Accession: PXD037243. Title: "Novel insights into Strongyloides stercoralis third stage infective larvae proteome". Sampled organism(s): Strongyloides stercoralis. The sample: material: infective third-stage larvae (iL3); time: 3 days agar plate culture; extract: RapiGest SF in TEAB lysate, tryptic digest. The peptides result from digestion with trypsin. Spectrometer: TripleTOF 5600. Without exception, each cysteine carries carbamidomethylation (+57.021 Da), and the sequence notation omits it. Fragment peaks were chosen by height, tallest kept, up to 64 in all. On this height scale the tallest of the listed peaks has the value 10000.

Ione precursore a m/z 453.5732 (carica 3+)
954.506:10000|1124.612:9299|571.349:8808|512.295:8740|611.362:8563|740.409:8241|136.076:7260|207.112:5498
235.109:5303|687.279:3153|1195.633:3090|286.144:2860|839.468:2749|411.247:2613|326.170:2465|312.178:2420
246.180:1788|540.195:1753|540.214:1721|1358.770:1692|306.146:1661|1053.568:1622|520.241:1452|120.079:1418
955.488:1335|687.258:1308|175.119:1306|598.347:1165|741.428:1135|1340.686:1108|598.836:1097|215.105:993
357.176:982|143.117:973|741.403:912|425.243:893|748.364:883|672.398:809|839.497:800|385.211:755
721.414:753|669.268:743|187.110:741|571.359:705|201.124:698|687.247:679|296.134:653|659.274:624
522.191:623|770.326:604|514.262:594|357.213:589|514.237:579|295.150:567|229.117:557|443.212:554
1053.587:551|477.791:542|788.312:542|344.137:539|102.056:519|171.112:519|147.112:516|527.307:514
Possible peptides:
  YAAVDVEVTVHR (0.99)
Chemical formula: C60H95N17O19
Theoretical neutral mass: 1357.6990 Da
Mass error: -0.9 ppm
Intensity explained: 65%
Bond coverage: 11 of 11
Organism: Strongyloides stercoralis
Measured neutral mass: 1357.698 Da
Order not fixed by the main ion series: none
What each peak is:
954.506	y8
1124.612	y10
512.295	y4
611.362	y5
740.409	y6
136.076	Imm-Y
207.112	a2
235.109	b2
1195.633	y11
839.468	y7
411.247	y3
312.178	y2
306.146	b3
1053.568	y9
520.241	b5
175.119	y1
215.105	VD internal
357.176	AAVD internal
143.117	AV-CO internal
385.211	AVDV internal
187.110	VD-CO internal
201.124	VT internal
295.150	y2-NH3
229.117	VE internal
443.212	VDVE internal
102.056	Imm-E
171.112	AV internal